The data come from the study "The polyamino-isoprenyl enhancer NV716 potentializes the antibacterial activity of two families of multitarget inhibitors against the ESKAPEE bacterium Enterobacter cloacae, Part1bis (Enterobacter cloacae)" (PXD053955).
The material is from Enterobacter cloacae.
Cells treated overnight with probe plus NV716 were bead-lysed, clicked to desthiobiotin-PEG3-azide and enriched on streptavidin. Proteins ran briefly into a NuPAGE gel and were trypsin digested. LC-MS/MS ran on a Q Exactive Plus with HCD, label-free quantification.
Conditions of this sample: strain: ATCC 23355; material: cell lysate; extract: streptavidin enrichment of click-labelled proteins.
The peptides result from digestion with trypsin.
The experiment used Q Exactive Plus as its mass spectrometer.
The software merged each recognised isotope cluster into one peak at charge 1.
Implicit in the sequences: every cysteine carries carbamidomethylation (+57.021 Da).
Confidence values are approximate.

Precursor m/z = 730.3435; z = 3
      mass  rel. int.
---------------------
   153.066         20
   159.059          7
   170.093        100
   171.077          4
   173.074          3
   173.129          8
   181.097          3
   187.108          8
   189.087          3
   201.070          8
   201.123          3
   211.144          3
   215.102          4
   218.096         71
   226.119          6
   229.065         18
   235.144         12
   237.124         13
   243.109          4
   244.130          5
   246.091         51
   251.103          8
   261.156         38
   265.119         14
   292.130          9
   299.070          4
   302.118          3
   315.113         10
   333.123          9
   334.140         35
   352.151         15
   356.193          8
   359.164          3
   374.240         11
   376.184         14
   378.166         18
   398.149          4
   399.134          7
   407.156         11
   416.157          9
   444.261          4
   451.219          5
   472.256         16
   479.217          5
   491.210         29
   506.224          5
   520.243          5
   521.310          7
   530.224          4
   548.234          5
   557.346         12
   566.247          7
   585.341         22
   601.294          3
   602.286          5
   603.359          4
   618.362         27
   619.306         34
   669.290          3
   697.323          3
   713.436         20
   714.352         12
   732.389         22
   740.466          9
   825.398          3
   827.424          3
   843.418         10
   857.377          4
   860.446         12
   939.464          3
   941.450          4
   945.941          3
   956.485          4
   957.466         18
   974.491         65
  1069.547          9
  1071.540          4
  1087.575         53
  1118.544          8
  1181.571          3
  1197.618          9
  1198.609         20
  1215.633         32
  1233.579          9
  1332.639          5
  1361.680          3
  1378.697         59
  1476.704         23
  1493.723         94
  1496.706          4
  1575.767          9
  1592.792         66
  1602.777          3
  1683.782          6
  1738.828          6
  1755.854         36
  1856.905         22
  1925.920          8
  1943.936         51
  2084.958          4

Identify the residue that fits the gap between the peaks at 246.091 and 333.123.
Observed 87.032, residue mass 87.032, matched to serine (S).

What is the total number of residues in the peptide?
18 residues in total.

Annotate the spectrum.
261.156 is y2 +NK, 376.184 is y3 +D, 491.210 is y4 +D, 619.306 is y5 +K, 732.389 is y6 +L, 860.446 is y7 +Q, 974.491 is y8 +N, 1087.575 is y9 +I, 1215.633 is y10 +Q, 1378.697 is y11 +Y, 1493.723 is y12 +D, 1592.792 is y13 +V, 1755.854 is y14 +Y, 1856.905 is y15 +T, 1943.936 is y16 +S, 246.091 is b2 +NM, 333.123 is b3 +S, 244.130 is y2-NH3, 601.294 is y5-H2O, 843.418 is y7-NH3, 956.485 is y8-H2O, 957.466 is y8-NH3, 1197.618 is y10-H2O, 1198.609 is y10-NH3, 1361.680 is y11-NH3, 1476.704 is y12-NH3, 1575.767 is y13-NH3, 1738.828 is y14-NH3, 1925.920 is y16-H2O, 229.065 is b2-NH3, 315.113 is b3-H2O, 416.157 is b4-H2O, 218.096 is a2, 171.077 is internal ST-H2O, 187.108 is internal VD-CO, 189.087 is internal ST, 215.102 is internal VD, 237.124 is internal TY-CO, 243.109 is internal NQ, 265.119 is internal TY, 292.130 is internal YQ, 334.140 is internal STY-H2O, 352.151 is internal STY, 356.193 is internal QIN, 378.166 is internal YVD, 407.156 is internal DYQ, 451.219 is internal STYV, 479.217 is internal TYVD, 506.224 is internal VDYQ, 520.243 is internal DYQI

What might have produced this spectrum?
{"NMSTYVDYQINQLKDDNK": "99%"}

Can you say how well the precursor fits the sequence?
Error in ppm: -0.9 (calculated m/z 730.3442).

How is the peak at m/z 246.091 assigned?
The annotation at m/z 246.091 is b2, which stands for the first 2 residues (NM), charge 1+.